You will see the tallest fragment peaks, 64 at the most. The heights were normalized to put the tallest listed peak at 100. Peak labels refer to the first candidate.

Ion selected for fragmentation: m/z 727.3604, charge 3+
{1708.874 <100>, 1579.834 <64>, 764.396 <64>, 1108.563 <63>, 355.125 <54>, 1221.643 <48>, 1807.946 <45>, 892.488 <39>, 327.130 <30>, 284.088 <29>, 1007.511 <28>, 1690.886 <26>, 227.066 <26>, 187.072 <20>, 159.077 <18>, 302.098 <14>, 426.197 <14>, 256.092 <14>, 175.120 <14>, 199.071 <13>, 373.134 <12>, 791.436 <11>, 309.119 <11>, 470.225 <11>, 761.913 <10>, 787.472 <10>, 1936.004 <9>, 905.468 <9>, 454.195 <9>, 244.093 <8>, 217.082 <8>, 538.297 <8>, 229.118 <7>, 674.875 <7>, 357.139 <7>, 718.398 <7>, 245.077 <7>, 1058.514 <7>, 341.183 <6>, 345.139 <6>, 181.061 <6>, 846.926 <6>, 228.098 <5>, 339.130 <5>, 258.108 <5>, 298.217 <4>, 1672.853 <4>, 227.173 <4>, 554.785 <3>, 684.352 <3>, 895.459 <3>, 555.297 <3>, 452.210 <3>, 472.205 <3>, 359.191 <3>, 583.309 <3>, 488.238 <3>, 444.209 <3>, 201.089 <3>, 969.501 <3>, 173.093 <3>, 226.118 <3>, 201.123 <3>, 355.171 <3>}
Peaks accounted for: 159.077 is int. EG-CO | 175.120 is y1+ | 187.072 is int. EG | 201.123 is int. VE-CO | 217.082 is a2+ | 227.066 is b2-H2O+ | 227.173 is int. LL | 229.118 is int. VE | 244.093 is int. DGA | 245.077 is b2+ | 284.088 is b3-H2O+ | 302.098 is b3+ | 341.183 is int. DKP | 345.139 is a4+ | 355.125 is b4-H2O+ | 359.191 is int. GSTL | 373.134 is b4+ | 444.209 is a5+ | 454.195 is b5-H2O+ | 470.225 is int. DKPE | 472.205 is b5+ | 538.297 is y4+ | 554.785 is y9++ | 684.352 is y19+++ | 718.398 is y12++ | 761.913 is y13++ | 764.396 is y6+ | 892.488 is y7+ | 1007.511 is y8+ | 1108.563 is y9+ | 1221.643 is y10+ | 1579.834 is y14+ | 1708.874 is y15+ | 1807.946 is y16+ | 1936.004 is y18+
Interpretation: EDGAVEGSTLLTDKPETYVR (confidence 99%)
Modified residues: none; Calculated monoisotopic mass: 2179.0645 Da; Share of listed intensity explained: 77%; Backbone bonds with an ion: 15 of 19; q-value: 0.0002; Measured neutral mass: 2179.059 Da; Order not shown by the fragments: T9-L10, P15-E16, T17-V19

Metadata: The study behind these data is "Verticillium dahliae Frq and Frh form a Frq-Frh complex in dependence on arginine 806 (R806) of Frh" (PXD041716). The specimen is from Verticillium dahliae JR2. The sample: strain: JR2; material: mycelium; medium: simulated xylem medium; time: 2 days; extract: GFP pull-down eluate. Protease used: trypsin. The instrument was Q Exactive HF. Fragments with a clear isotope pattern were recalculated as singly charged ions.